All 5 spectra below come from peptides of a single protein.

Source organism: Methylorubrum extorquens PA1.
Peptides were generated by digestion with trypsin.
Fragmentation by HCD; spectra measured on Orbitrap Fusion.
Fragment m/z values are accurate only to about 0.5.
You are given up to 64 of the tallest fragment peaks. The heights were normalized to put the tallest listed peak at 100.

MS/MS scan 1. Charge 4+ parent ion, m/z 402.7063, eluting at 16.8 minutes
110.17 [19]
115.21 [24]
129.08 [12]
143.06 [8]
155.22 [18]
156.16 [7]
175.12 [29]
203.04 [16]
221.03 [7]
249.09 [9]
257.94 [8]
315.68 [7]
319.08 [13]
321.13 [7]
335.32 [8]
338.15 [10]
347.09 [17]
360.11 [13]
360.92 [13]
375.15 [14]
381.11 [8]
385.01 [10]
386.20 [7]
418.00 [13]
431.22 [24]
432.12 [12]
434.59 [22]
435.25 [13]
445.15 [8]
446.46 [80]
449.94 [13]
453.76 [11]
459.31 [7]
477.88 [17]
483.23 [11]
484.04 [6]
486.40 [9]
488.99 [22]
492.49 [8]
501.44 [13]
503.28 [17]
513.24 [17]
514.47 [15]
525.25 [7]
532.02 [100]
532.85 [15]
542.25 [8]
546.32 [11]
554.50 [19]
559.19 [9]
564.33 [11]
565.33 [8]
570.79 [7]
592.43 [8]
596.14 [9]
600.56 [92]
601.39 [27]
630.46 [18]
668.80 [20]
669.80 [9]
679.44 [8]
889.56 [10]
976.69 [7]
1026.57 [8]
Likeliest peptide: AAEHHGVARDEFLR
Match confidence: near certain
Matched peaks:
110.17 [19] "imm H"
115.21 [24] "a2"
129.08 [12] "?"
143.06 [8] "b2"
155.22 [18] "?"
156.16 [7] "?"
175.12 [29] "y1"
203.04 [16] "?"
221.03 [7] "?"
249.09 [9] "?"
257.94 [8] "?"
315.68 [7] "?"
319.08 [13] "?"
321.13 [7] "?"
335.32 [8] "?"
338.15 [10] "?"
347.09 [17] "?"
360.11 [13] "?"
360.92 [13] "?"
375.15 [14] "?"
381.11 [8] "a4"
385.01 [10] "?"
386.20 [7] "?"
418.00 [13] "?"
431.22 [24] "?"
432.12 [12] "?"
434.59 [22] "?"
435.25 [13] "y3"
445.15 [8] "?"
446.46 [80] "y11+++"
449.94 [13] "?"
453.76 [11] "y7++"
459.31 [7] "?"
477.88 [17] "?"
483.23 [11] "?"
484.04 [6] "?"
486.40 [9] "?"
488.99 [22] "?"
492.49 [8] "?"
501.44 [13] "?"
503.28 [17] "y8++"
513.24 [17] "y13+++"
514.47 [15] "?"
525.25 [7] "?"
532.02 [100] "y9++"
532.85 [15] "?"
542.25 [8] "?"
546.32 [11] "b5 or y4-H2O"
554.50 [19] "?"
559.19 [9] "?"
564.33 [11] "y4"
565.33 [8] "?"
570.79 [7] "?"
592.43 [8] "?"
596.14 [9] "?"
600.56 [92] "y10++"
601.39 [27] "?"
630.46 [18] "?"
668.80 [20] "y11++"
669.80 [9] "?"
679.44 [8] "y5"
889.56 [10] "?"
976.69 [7] "?"
1026.57 [8] "?"

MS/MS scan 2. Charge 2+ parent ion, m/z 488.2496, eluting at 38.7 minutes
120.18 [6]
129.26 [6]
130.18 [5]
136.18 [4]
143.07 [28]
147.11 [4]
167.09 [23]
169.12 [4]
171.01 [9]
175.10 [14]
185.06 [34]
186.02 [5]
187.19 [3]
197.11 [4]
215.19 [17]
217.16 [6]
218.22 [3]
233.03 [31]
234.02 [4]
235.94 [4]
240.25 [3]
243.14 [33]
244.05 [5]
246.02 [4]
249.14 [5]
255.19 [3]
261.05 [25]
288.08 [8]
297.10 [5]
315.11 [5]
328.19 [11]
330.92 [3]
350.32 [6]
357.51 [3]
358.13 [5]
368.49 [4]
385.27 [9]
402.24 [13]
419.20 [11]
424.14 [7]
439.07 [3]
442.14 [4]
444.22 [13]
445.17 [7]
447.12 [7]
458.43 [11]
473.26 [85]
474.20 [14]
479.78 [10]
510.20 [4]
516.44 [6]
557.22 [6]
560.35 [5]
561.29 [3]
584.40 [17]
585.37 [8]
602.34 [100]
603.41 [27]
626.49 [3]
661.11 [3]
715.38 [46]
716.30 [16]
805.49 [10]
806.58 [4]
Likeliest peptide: EMIEANLR
Match confidence: near certain
Matched peaks:
120.18 [6] "?"
129.26 [6] "?"
130.18 [5] "?"
136.18 [4] "?"
143.07 [28] "?"
147.11 [4] "?"
167.09 [23] "?"
169.12 [4] "?"
171.01 [9] "?"
175.10 [14] "y1"
185.06 [34] "?"
186.02 [5] "?"
187.19 [3] "?"
197.11 [4] "?"
215.19 [17] "?"
217.16 [6] "?"
218.22 [3] "?"
233.03 [31] "a2"
234.02 [4] "?"
235.94 [4] "?"
240.25 [3] "?"
243.14 [33] "b2-H2O"
244.05 [5] "?"
246.02 [4] "?"
249.14 [5] "?"
255.19 [3] "?"
261.05 [25] "b2"
288.08 [8] "y2"
297.10 [5] "?"
315.11 [5] "?"
328.19 [11] "?"
330.92 [3] "?"
350.32 [6] "?"
357.51 [3] "?"
358.13 [5] "?"
368.49 [4] "?"
385.27 [9] "y3-NH3"
402.24 [13] "y3"
419.20 [11] "?"
424.14 [7] "?"
439.07 [3] "?"
442.14 [4] "?"
444.22 [13] "?"
445.17 [7] "?"
447.12 [7] "?"
458.43 [11] "?"
473.26 [85] "y4"
474.20 [14] "y4 iso1"
479.78 [10] "?"
510.20 [4] "?"
516.44 [6] "?"
557.22 [6] "?"
560.35 [5] "?"
561.29 [3] "?"
584.40 [17] "y5-H2O"
585.37 [8] "y5-H2O iso1"
602.34 [100] "y5"
603.41 [27] "y5 iso1"
626.49 [3] "?"
661.11 [3] "?"
715.38 [46] "y6"
716.30 [16] "y6 iso1"
805.49 [10] "?"
806.58 [4] "?"

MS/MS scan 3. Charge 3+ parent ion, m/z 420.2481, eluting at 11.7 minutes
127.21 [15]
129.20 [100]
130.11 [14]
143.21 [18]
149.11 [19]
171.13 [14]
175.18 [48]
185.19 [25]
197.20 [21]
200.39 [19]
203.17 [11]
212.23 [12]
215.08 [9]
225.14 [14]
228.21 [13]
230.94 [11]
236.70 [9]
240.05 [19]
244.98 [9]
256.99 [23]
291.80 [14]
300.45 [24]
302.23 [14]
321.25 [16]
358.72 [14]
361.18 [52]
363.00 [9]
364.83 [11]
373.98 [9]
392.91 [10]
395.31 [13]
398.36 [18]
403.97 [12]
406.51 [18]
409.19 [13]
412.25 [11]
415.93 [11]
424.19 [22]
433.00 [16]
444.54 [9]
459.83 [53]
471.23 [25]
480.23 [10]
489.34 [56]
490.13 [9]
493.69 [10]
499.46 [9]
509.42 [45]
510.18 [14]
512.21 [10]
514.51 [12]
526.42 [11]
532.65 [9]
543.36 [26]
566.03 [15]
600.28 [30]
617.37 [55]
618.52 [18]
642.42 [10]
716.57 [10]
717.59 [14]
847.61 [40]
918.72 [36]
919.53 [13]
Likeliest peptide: KIVAMVQKGER
Match confidence: near certain
Matched peaks:
127.21 [15] "?"
129.20 [100] "?"
130.11 [14] "?"
143.21 [18] "?"
149.11 [19] "?"
171.13 [14] "?"
175.18 [48] "y1"
185.19 [25] "?"
197.20 [21] "?"
200.39 [19] "?"
203.17 [11] "?"
212.23 [12] "?"
215.08 [9] "?"
225.14 [14] "?"
228.21 [13] "?"
230.94 [11] "?"
236.70 [9] "?"
240.05 [19] "?"
244.98 [9] "?"
256.99 [23] "?"
291.80 [14] "?"
300.45 [24] "?"
302.23 [14] "?"
321.25 [16] "?"
358.72 [14] "y6++"
361.18 [52] "y3"
363.00 [9] "?"
364.83 [11] "?"
373.98 [9] "?"
392.91 [10] "?"
395.31 [13] "b4-NH3"
398.36 [18] "?"
403.97 [12] "?"
406.51 [18] "?"
409.19 [13] "?"
412.25 [11] "b4"
415.93 [11] "?"
424.19 [22] "y7++"
433.00 [16] "?"
444.54 [9] "?"
459.83 [53] "y8++"
471.23 [25] "?"
480.23 [10] "?"
489.34 [56] "y4"
490.13 [9] "?"
493.69 [10] "?"
499.46 [9] "?"
509.42 [45] "y9++"
510.18 [14] "?"
512.21 [10] "?"
514.51 [12] "?"
526.42 [11] "?"
532.65 [9] "?"
543.36 [26] "b5"
566.03 [15] "y10++"
600.28 [30] "?"
617.37 [55] "y5"
618.52 [18] "y5 iso1"
642.42 [10] "b6"
716.57 [10] "?"
717.59 [14] "?"
847.61 [40] "y7"
918.72 [36] "y8"
919.53 [13] "y8 iso1"

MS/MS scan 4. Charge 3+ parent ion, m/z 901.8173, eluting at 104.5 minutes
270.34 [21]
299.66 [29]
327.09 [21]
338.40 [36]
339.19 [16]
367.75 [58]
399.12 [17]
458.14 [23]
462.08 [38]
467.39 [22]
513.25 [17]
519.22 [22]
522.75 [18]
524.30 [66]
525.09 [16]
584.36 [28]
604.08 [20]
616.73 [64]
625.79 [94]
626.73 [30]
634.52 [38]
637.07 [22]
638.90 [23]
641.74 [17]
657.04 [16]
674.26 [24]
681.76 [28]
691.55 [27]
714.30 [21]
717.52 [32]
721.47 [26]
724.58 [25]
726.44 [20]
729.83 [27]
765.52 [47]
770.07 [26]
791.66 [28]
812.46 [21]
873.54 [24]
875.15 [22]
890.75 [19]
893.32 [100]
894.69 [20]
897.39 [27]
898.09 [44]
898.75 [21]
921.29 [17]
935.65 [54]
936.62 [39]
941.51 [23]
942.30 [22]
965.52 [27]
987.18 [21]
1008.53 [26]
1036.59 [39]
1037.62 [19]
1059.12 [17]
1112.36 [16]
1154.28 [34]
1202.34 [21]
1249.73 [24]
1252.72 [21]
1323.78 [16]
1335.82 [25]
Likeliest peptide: QVADLREQILTLASETGLQIGEYR
Match confidence: near certain
Matched peaks:
270.34 [21] "?"
299.66 [29] "?"
327.09 [21] "?"
338.40 [36] "y2"
339.19 [16] "?"
367.75 [58] "?"
399.12 [17] "?"
458.14 [23] "?"
462.08 [38] "?"
467.39 [22] "y3"
513.25 [17] "?"
519.22 [22] "?"
522.75 [18] "?"
524.30 [66] "y4"
525.09 [16] "?"
584.36 [28] "?"
604.08 [20] "?"
616.73 [64] "?"
625.79 [94] "?"
626.73 [30] "?"
634.52 [38] "b11++"
637.07 [22] "?"
638.90 [23] "?"
641.74 [17] "?"
657.04 [16] "?"
674.26 [24] "?"
681.76 [28] "?"
691.55 [27] "?"
714.30 [21] "?"
717.52 [32] "b13-H2O++"
721.47 [26] "?"
724.58 [25] "?"
726.44 [20] "b13++"
729.83 [27] "?"
765.52 [47] "y6"
770.07 [26] "?"
791.66 [28] "?"
812.46 [21] "b7"
873.54 [24] "?"
875.15 [22] "?"
890.75 [19] "?"
893.32 [100] "?"
894.69 [20] "?"
897.39 [27] "?"
898.09 [44] "?"
898.75 [21] "?"
921.29 [17] "?"
935.65 [54] "y8"
936.62 [39] "y8 iso1"
941.51 [23] "?"
942.30 [22] "?"
965.52 [27] "?"
987.18 [21] "?"
1008.53 [26] "?"
1036.59 [39] "y9"
1037.62 [19] "y9 iso1"
1059.12 [17] "?"
1112.36 [16] "?"
1154.28 [34] "?"
1202.34 [21] "?"
1249.73 [24] "b11-H2O"
1252.72 [21] "y11"
1323.78 [16] "y12"
1335.82 [25] "?"

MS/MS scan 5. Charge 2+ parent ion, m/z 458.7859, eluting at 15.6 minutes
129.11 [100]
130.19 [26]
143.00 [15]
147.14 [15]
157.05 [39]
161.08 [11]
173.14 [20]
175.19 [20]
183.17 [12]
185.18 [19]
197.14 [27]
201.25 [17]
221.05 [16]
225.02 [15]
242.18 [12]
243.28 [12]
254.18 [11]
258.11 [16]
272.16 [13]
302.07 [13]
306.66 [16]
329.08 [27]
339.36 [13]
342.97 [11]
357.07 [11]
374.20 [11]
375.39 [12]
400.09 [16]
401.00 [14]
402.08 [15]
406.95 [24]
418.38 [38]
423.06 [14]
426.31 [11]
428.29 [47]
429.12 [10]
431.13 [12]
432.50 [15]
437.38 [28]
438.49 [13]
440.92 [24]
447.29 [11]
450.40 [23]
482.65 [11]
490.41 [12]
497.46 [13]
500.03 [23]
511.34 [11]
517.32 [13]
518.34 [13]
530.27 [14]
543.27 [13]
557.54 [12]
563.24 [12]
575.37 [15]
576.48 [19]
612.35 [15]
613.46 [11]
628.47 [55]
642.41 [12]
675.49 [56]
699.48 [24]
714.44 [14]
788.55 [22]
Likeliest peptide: KIVAMVQK
Match confidence: near certain
Matched peaks:
129.11 [100] "y1-H2O"
130.19 [26] "?"
143.00 [15] "?"
147.14 [15] "y1"
157.05 [39] "?"
161.08 [11] "?"
173.14 [20] "?"
175.19 [20] "?"
183.17 [12] "?"
185.18 [19] "?"
197.14 [27] "?"
201.25 [17] "?"
221.05 [16] "?"
225.02 [15] "?"
242.18 [12] "b2"
243.28 [12] "?"
254.18 [11] "?"
258.11 [16] "?"
272.16 [13] "?"
302.07 [13] "?"
306.66 [16] "?"
329.08 [27] "?"
339.36 [13] "?"
342.97 [11] "?"
357.07 [11] "?"
374.20 [11] "y3"
375.39 [12] "?"
400.09 [16] "?"
401.00 [14] "?"
402.08 [15] "?"
406.95 [24] "?"
418.38 [38] "?"
423.06 [14] "?"
426.31 [11] "?"
428.29 [47] "?"
429.12 [10] "?"
431.13 [12] "?"
432.50 [15] "?"
437.38 [28] "?"
438.49 [13] "?"
440.92 [24] "?"
447.29 [11] "?"
450.40 [23] "?"
482.65 [11] "?"
490.41 [12] "?"
497.46 [13] "?"
500.03 [23] "?"
511.34 [11] "?"
517.32 [13] "?"
518.34 [13] "?"
530.27 [14] "?"
543.27 [13] "b5"
557.54 [12] "?"
563.24 [12] "?"
575.37 [15] "?"
576.48 [19] "y5"
612.35 [15] "?"
613.46 [11] "?"
628.47 [55] "?"
642.41 [12] "b6"
675.49 [56] "y6"
699.48 [24] "?"
714.44 [14] "?"
788.55 [22] "y7"

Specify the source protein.
RNA polymerase sigma factor RpoD (rpoD, A0A2N9AYB8).

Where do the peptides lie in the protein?
AAEHHGVARDEFLR (343-356), QVADLREQILTLASETGLQIGEYR (389-412), KIVAMVQK (413-420), KIVAMVQKGER (413-423), EMIEANLR (431-438).

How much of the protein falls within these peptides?
Coverage: 57 of 666 residues, 9%.